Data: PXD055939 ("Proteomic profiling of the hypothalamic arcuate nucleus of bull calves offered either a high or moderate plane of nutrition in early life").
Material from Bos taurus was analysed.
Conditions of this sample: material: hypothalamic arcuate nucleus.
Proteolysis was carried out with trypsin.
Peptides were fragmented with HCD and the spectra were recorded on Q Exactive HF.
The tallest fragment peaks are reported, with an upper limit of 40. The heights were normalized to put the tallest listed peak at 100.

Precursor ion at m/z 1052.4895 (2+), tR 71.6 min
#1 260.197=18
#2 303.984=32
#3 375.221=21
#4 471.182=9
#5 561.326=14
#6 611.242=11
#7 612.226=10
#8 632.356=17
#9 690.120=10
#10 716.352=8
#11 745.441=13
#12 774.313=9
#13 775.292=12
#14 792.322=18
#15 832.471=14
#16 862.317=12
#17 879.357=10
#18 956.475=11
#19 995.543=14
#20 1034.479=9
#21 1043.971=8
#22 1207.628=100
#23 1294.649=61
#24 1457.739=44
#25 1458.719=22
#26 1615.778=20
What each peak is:
- y2, 260.197
- y3, 375.221
- y5, 561.326
- y6, 632.356
- y7, 745.441
- y8, 832.471
- y9, 995.543
- y11, 1207.628
- y12, 1294.649
- y13, 1457.739
- y15, 1615.778
- b5-18, 471.182
- b8-18, 792.322
- b9-18, 879.357
- p-17^2, 1043.971
Proposed peptides:
1. GTTNDGTYSPDYSLASVDLK, confident
Share of listed intensity explained: 72%; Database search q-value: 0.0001; Taxon: Bos taurus